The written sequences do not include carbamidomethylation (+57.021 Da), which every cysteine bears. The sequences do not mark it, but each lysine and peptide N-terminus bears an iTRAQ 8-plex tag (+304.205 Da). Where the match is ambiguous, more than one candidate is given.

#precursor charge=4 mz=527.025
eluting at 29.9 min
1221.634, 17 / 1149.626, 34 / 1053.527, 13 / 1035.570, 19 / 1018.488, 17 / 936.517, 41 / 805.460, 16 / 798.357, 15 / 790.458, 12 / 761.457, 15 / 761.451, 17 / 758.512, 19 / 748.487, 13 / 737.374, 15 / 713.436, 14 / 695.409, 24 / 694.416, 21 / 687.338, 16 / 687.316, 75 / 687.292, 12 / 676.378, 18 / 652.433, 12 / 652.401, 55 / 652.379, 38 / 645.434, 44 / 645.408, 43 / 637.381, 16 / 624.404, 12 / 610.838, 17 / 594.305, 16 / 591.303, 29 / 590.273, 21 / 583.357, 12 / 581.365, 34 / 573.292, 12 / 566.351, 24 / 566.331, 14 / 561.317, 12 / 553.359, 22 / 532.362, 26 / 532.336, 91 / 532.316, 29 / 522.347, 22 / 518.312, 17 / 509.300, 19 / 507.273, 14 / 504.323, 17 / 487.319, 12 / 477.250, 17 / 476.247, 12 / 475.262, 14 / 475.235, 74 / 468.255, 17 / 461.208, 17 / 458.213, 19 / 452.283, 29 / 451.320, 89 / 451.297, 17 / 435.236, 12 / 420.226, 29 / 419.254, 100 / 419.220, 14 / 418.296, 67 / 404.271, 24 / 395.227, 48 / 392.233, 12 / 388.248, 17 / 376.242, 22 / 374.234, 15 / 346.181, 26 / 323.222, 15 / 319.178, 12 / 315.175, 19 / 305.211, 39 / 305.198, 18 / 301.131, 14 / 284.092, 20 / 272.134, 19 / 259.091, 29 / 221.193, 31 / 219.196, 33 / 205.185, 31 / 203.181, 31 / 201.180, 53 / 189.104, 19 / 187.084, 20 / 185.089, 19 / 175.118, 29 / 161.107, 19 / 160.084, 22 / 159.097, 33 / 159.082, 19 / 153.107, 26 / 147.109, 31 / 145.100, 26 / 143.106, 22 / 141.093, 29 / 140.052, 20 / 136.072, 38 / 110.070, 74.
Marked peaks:
* 687.316 = y5
* 110.070 = immonium H
* 475.235 = y3
* 418.296 = b1
* 652.401 = b3
* 395.227 = b4²⁺
* 936.517 = b5
* 305.211 = tag ion
* 581.365 = b2
* 1149.626 = b7
* 175.118 = y1
* 553.359 = a2
* 590.273 = y4
* 272.134 = y2-NH3
* 509.300 = b6-H2O²⁺
* 458.213 = y3-NH3
* 610.838 = b8²⁺
* 624.404 = a3
Call: LYAHFVNAPTPDWNR 0.99
Modified residues: only the fixed ones
Theoretical neutral mass: 2104.0797 Da
Matched intensity: 27%
Precursor neutral mass: 2104.071 Da
Order not shown by the fragments: V6-N7, P9-T10, W13-N14

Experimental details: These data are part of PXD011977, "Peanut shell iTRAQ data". The origin of the sample is Arachis hypogaea. The sample was digested using trypsin. The experiment used TripleTOF 5600 as its mass spectrometer.